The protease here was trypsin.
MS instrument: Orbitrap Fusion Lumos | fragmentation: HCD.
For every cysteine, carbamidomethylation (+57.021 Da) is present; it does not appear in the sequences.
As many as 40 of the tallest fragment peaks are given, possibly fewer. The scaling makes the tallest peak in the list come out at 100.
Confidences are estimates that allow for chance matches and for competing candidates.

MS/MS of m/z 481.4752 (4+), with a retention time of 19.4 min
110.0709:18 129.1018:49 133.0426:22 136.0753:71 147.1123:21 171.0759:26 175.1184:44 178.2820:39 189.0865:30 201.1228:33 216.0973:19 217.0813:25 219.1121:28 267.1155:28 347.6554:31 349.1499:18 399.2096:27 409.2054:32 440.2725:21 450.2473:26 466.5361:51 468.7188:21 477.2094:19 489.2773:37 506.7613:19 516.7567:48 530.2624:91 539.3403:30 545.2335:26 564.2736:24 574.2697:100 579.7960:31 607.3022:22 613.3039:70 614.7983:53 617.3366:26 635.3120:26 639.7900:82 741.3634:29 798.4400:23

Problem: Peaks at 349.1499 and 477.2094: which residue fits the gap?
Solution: The gap amounts to 128.0595; the matching residue is glutamine (Q) at residue mass 128.0586.

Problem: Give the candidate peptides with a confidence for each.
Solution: QGYQCQVCTCVVHKR (confident)

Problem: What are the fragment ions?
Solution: y1+ +R (175.12), y3+ +HK (440.27), y4+ +V (539.34), y6+ +CV (798.44), y7++ +T (450.25), y8++ +C (530.26), y9++ +V (579.80), b3+ +QGY (349.15), b4+ +Q (477.21), y10-NH3++ (635.31), imm(H) (110.07), imm(C(cam)) (133.04), imm(Y) (136.08)